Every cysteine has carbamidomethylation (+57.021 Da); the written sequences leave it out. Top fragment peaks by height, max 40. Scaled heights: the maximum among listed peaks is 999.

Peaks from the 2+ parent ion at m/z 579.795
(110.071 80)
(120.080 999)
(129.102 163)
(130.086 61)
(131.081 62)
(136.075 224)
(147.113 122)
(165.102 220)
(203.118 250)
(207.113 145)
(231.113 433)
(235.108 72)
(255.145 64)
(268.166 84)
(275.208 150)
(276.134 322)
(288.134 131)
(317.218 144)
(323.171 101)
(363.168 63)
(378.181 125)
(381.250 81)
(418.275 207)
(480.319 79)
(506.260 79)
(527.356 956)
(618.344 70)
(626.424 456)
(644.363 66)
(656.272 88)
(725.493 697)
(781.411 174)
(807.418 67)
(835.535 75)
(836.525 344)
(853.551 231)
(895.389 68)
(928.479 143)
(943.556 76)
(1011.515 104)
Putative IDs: no peptide assigned

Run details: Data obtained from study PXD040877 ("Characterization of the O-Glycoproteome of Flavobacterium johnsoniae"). Material from Flavobacterium johnsoniae UW101 was analysed. Conditions of this sample: strain: UW101; extract: SDS-PAGE gel bands, trypsin digest. The proteins underwent trypsin digestion. The spectra were recorded on Orbitrap Fusion Lumos.